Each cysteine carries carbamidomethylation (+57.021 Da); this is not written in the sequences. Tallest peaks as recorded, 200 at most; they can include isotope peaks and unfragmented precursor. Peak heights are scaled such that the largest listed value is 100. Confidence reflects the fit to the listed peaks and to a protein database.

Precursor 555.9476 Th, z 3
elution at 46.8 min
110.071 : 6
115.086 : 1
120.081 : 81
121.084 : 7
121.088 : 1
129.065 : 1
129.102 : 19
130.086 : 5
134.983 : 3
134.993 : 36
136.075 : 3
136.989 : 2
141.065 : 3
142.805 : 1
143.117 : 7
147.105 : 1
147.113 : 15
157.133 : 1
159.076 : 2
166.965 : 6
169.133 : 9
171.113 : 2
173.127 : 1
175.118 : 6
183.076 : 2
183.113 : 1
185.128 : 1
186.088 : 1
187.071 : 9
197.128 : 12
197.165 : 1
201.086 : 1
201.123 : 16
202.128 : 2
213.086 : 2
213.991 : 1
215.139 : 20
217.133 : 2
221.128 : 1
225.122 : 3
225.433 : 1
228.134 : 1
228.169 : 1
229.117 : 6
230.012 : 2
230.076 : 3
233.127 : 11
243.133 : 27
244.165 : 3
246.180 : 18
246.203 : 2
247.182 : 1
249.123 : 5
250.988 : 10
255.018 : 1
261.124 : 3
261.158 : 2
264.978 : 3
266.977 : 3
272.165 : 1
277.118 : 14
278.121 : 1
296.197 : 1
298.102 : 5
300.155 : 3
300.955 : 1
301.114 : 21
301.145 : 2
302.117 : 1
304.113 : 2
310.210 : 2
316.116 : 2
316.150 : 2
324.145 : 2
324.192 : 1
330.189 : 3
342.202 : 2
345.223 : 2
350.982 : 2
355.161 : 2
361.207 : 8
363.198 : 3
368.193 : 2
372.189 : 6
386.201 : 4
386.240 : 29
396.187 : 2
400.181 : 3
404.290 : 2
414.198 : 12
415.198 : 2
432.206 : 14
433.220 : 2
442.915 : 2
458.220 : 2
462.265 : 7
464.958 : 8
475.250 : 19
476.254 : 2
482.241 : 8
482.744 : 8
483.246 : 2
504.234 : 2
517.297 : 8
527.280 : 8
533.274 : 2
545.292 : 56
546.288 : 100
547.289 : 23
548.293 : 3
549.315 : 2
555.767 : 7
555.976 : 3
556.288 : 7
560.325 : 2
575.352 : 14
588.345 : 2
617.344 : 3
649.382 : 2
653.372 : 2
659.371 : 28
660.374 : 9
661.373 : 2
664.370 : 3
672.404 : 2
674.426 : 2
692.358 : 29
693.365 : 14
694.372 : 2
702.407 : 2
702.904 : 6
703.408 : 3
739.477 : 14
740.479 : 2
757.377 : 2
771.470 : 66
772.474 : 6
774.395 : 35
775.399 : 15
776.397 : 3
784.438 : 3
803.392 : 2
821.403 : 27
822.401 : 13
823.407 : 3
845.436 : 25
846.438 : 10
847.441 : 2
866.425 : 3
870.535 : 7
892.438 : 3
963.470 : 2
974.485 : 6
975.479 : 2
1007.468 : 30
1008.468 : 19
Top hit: KTSDIFEADIANDVK
Confidence in the match: 0.99
Modifications: none; Elemental formula: C72H116N18O27; Theoretical neutral mass: 1664.8257 Da; Cleavages seen: 11 of 14; From protein: Unconventional prefoldin RPB5 interactor 1 (URI1, O94763); Protein positions: 186-200; Protein's organism: Homo sapiens; Order not shown by the fragments: K1-D4
Fragment matches: 546.288: y5; 120.081: imm. F; 545.292: b5; 774.395: y7; 1007.468: b9; 692.358: b6; 659.371: y6; 821.403: b7; 845.436: y8; 547.289: y5 13C; 301.114: int AND; 129.102: y1-H2O; 1008.468: b9 13C; 475.250: y4; 246.180: y2; 201.123: int DI-CO; 775.399: y7 13C; 147.113: y1; 277.118: int FE; 432.206: b4; 693.365: b6 13C; 822.401: b7 13C; 414.198: b4-H2O; 846.438: y8 13C; 187.071: int AD; 660.374: y6 13C; 527.280: b5-H2O; 517.297: a5; 361.207: y3; 121.084: imm. F 13C; 974.485: y9; 229.117: int DI; 130.086: y1-NH3; 298.102: int EAD-H2O; 249.123: int FE-CO; 400.181: int ANDV; 664.370: a6; 892.438: b8; 776.397: y7 13C2; 300.155: b3-NH3; 823.407: b7 13C2; 330.189: y6++; 548.293: y5 13C2; 230.076: int ND; 803.392: b7-H2O; 476.254: y4 13C; 316.150: int SDI; 661.373: y6 13C2; 316.116: int EAD; 757.377: y7-NH3; 159.076: int AD-CO; 694.372: b6 13C2; 415.198: b4-H2O 13C; 304.113: int TSD; 847.441: y8 13C2; 504.234: b9++; 458.220: y4-NH3; 261.158: int IF; 183.076: int EA-H2O; 202.128: int DI-CO 13C; 247.182: y2 13C; 302.117: int AND 13C; 185.128: int IA; 278.121: int FE 13C; 201.086: int EA; 186.088: int AN; 228.169: y2-H2O; 157.133: int IA-CO

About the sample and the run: Sampled organism(s): Homo sapiens. The fragmentation method was HCD.